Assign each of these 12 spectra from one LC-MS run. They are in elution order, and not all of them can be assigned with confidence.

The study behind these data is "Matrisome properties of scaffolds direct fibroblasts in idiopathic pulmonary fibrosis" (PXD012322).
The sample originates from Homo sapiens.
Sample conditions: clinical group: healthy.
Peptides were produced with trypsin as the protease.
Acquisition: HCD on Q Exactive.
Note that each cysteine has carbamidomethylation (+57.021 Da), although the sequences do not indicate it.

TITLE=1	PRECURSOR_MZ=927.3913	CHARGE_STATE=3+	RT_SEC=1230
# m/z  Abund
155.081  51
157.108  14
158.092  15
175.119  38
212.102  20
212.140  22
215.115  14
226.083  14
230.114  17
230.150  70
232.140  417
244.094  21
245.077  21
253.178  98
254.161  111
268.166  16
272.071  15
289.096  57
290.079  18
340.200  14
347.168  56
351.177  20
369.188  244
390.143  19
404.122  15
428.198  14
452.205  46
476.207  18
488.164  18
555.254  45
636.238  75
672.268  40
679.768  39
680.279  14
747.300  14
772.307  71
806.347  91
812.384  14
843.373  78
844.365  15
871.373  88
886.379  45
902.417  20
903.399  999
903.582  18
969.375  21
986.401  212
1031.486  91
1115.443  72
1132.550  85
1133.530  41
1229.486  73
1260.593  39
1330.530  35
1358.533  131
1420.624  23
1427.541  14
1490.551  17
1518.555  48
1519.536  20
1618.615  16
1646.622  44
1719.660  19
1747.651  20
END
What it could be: no confident match

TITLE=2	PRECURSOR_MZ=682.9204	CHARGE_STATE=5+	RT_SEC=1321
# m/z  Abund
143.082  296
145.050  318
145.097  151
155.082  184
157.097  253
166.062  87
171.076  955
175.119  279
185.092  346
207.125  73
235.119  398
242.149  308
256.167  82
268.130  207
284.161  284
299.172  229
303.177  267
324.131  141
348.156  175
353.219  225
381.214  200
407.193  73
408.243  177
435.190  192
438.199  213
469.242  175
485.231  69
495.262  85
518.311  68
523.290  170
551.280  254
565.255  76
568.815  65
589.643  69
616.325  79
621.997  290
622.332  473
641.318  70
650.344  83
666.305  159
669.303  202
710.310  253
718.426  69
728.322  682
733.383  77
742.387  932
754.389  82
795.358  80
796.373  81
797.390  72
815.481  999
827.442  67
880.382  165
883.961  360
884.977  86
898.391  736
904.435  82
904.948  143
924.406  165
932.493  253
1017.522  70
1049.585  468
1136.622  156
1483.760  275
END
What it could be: unassigned

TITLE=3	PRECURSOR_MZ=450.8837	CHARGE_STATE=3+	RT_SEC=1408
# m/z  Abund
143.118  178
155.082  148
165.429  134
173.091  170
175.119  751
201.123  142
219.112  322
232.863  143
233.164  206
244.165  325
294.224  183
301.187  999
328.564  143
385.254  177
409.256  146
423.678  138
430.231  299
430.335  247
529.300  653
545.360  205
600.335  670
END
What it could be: not identified

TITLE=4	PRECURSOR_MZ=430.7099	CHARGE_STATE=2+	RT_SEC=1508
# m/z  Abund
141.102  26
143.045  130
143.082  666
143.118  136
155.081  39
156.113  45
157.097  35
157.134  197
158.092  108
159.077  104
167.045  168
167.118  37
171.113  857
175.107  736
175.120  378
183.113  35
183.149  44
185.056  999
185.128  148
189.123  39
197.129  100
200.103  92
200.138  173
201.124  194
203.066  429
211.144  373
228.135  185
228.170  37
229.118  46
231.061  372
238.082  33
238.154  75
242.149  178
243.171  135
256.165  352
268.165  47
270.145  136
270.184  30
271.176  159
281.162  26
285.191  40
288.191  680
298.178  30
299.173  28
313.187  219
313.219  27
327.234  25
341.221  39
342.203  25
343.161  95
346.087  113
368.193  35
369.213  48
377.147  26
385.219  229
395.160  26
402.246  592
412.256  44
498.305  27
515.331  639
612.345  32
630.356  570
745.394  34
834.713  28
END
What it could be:
1) DDDLNLR	leaning, 80%
What each peak is: 158.092 (y1-NH3); 175.120 (y1); 203.066 (a2); 231.061 (b2); 271.176 (y2-NH3); 341.221 (internal-LNL); 343.161 (internal-DLN); 346.087 (b3); 385.219 (y3-NH3); 402.246 (y3); 498.305 (y4-NH3); 515.331 (y4); 612.345 (y5-H2O); 630.356 (y5); 745.394 (y6)

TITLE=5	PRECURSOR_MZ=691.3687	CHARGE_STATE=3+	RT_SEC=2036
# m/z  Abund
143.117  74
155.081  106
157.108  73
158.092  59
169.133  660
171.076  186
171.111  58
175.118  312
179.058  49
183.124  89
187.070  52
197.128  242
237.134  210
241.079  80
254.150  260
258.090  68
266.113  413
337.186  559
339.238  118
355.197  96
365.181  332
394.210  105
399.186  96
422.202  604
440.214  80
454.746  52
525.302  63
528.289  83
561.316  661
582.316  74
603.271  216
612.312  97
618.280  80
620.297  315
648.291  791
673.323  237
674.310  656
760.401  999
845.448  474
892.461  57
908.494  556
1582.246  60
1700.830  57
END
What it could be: no peptide assigned

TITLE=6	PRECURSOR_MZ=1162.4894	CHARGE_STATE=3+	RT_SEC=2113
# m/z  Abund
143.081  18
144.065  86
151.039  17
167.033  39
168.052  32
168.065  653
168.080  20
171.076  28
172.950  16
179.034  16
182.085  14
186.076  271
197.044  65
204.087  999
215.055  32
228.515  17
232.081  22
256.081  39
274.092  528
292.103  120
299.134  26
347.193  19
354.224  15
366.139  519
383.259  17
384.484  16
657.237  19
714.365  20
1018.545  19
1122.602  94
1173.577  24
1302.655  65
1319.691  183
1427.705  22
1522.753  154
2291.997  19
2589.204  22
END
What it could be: unidentified

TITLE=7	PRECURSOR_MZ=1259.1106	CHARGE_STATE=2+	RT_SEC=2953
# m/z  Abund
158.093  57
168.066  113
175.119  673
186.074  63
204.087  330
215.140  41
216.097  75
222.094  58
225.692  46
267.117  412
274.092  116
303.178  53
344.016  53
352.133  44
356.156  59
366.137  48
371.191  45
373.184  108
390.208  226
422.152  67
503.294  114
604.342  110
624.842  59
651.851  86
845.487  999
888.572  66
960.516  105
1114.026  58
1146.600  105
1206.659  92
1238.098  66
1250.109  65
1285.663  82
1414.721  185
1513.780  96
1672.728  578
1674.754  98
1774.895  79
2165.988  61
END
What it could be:
1) MYTGLCNFVERWDQLTLSQR	fairly confident, 90%
What each peak is: 158.093 (y1-NH3); 175.119 (y1); 215.140 (internal-LT); 216.097 (internal-SQ); 267.117 (a2); 303.178 (y2); 373.184 (y3-NH3); 390.208 (y3); 422.152 (internal-CNF); 503.294 (y4); 604.342 (y5); 651.851 (y10²⁺); 845.487 (y7); 960.516 (y8); 1146.600 (y9); 1250.109 (parent-H2O²⁺); 1285.663 (y10-NH3); 1414.721 (y11-NH3); 1513.780 (y12-NH3); 1672.728 (b13); 1774.895 (y14-NH3)

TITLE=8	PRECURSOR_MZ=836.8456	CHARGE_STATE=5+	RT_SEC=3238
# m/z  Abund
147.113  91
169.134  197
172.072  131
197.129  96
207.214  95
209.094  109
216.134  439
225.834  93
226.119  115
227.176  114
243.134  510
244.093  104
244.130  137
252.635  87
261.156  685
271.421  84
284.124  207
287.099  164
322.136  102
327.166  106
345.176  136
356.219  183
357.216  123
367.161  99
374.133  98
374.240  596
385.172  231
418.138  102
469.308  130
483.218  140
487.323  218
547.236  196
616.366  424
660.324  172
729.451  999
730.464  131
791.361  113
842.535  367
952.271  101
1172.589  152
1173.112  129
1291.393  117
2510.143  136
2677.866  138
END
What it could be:
1) SKESDIMTTNGVIHVVDKLLYPADTPVGNDQLLEILNK	fairly confident, 90%
What each peak is: 147.113 (y1); 169.134 (internal-PV-CO); 172.072 (internal-NG); 197.129 (internal-PV); 216.134 (b2); 227.176 (internal-LL); 243.134 (internal-LE); 244.093 (internal-DQ); 244.130 (y2-NH3); 261.156 (y2); 284.124 (internal-PAD); 287.099 (internal-GND); 327.166 (b3-H2O); 345.176 (b3); 356.219 (internal-LLE); 357.216 (y3-NH3); 374.240 (y3); 385.172 (internal-PADT); 483.218 (internal-PVGND); 487.323 (y4); 547.236 (b5); 616.366 (y5); 660.324 (b6); 729.451 (y6); 791.361 (b7); 842.535 (y7)

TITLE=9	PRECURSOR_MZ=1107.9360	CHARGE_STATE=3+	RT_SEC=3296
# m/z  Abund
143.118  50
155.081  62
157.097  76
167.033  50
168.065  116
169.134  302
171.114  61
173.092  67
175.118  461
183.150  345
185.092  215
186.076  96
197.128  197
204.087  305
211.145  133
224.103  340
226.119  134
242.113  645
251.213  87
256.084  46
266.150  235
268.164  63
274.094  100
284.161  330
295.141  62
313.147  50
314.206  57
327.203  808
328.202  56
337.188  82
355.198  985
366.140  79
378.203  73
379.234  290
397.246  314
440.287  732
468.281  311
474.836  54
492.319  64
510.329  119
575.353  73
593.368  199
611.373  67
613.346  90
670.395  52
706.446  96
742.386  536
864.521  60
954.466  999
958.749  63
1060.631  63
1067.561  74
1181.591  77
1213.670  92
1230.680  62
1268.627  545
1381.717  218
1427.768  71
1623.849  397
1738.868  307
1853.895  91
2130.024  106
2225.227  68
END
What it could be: unassigned

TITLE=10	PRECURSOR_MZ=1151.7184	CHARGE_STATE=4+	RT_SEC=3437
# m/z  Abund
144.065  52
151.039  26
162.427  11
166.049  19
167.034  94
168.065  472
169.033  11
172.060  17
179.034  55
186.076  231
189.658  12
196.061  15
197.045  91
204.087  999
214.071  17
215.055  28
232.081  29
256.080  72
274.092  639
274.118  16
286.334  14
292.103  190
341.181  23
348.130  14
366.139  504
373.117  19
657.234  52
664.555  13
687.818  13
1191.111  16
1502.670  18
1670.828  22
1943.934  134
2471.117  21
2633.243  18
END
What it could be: unidentified

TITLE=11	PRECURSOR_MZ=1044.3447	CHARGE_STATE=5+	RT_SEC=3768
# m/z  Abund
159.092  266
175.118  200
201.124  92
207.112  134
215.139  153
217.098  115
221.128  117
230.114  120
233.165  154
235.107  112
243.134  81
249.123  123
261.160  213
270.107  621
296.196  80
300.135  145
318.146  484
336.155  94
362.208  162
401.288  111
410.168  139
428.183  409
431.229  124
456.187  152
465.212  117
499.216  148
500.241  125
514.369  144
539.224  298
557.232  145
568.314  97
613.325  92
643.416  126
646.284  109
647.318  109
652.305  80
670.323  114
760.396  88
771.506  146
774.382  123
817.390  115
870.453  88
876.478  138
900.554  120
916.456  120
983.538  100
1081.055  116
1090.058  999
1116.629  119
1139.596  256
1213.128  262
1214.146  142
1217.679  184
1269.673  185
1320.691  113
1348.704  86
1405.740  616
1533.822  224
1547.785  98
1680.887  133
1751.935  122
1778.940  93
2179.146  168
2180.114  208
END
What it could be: unknown

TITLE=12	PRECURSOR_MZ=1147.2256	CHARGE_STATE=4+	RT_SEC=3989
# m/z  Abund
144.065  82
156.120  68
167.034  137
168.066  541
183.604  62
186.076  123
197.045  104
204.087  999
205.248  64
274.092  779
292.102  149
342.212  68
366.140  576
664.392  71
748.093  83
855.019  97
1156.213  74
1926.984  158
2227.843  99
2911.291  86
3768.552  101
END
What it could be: unassigned